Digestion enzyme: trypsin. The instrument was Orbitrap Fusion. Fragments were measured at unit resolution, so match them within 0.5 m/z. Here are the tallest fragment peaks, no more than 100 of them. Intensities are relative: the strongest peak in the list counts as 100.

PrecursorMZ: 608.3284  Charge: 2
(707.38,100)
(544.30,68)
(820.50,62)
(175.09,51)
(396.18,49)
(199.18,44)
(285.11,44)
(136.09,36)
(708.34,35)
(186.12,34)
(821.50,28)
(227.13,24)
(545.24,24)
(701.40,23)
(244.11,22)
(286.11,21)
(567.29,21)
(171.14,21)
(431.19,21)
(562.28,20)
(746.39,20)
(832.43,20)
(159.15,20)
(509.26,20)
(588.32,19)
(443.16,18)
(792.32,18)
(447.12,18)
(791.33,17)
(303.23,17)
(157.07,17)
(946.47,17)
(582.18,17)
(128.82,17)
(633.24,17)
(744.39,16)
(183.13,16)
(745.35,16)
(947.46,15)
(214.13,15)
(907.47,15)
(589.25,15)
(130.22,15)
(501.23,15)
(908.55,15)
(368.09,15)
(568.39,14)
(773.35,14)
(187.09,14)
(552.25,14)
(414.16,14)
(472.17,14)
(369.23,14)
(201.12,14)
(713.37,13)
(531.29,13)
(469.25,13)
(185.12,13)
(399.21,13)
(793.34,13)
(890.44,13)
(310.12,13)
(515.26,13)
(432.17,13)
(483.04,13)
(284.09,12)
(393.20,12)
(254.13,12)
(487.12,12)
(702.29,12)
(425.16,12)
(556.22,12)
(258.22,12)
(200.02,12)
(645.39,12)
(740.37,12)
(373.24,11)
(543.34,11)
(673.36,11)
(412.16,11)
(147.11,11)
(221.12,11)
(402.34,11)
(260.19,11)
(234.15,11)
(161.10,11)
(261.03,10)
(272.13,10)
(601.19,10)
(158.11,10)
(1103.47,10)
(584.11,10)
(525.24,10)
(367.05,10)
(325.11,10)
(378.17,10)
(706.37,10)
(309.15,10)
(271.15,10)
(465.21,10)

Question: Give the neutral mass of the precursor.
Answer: Using (m/z − 1.00728) × 2, the mass is 1214.642 Da.

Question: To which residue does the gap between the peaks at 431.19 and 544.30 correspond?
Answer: That is a gap of 113.11, so it matches leucine or isoleucine (L/I) (residue mass 113.08).

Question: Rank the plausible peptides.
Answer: (pyro)-QVGQLYLQQR
Confidence: 99%

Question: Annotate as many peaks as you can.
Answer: 136.09 [Y immonium] | 157.07 [y1-H2O+] | 175.09 [y1+] | 183.13 [a2+] | 285.11 [y2-H2O+] | 303.23 [y2+] | 378.17 [b4-H2O+] | 396.18 [b4+] | 414.16 [y3-NH3+] | 431.19 [y3+] | 509.26 [b5+] | 544.30 [y4+] | 545.24 [y4+ 13C] | 707.38 [y5+] | 708.34 [y5+ 13C] | 820.50 [y6+] | 821.50 [y6+ 13C]